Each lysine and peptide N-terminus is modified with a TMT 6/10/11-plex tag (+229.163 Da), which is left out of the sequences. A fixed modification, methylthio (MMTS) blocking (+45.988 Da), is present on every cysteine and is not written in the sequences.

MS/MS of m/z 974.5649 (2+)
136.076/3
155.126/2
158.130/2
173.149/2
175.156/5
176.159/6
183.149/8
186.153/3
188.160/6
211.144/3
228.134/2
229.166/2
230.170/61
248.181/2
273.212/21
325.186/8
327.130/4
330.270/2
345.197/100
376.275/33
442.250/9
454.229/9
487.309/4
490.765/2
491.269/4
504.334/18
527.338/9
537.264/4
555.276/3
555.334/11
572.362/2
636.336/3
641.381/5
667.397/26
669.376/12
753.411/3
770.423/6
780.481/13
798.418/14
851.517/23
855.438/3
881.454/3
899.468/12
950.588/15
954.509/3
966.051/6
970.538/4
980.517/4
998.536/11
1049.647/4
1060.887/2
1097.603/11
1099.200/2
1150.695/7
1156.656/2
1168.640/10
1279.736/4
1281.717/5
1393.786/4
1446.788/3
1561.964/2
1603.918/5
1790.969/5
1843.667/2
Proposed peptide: DPLNETVVALYQK
Confidence: 99%
Molecular formula: C83[13C]8H148N18[15N]2O26; Theoretical neutral mass: 1947.1083 Da; Precursor error: +3.6 ppm; Cleavages seen: 12 of 12; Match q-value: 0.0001; Residues the ladder does not order: none
Fragment assignments:
b1: 345.197
whole tag: 230.170
y1: 376.275
y3: 667.397
y5: 851.517
y2: 504.334
y6: 950.588
b5: 798.418
y4: 780.481
b6: 899.468
b4: 669.376
b7: 998.536
b8: 1097.603
b3: 555.334
b9: 1168.640
b2: 442.250
int. PLNE: 454.229
a3: 527.338
int. PLN: 325.186
int. PL-CO: 183.149
y8: 1150.695
p-NH3++: 966.051
a5: 770.423
b10: 1281.717
y12: 1603.918
a4: 641.381
y2-NH3: 487.309
y9: 1279.736
y7: 1049.647
y10: 1393.786
a7: 970.538
b7-H2O: 980.517
int. PL: 211.144
int. PLNET: 555.276
b6-H2O: 881.454
immonium Y: 136.076
int. LN: 228.134

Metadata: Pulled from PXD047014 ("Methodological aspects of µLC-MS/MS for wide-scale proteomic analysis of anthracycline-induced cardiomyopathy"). The sample material stems from Oryctolagus cuniculus. Sample details: strain: New Zealand White; material: left ventricular myocardium; tmt channels: daunorubicin-treated and saline control, 3 animals each. Digest: trypsin. The spectra come from Q Exactive, and fragmentation was by HCD.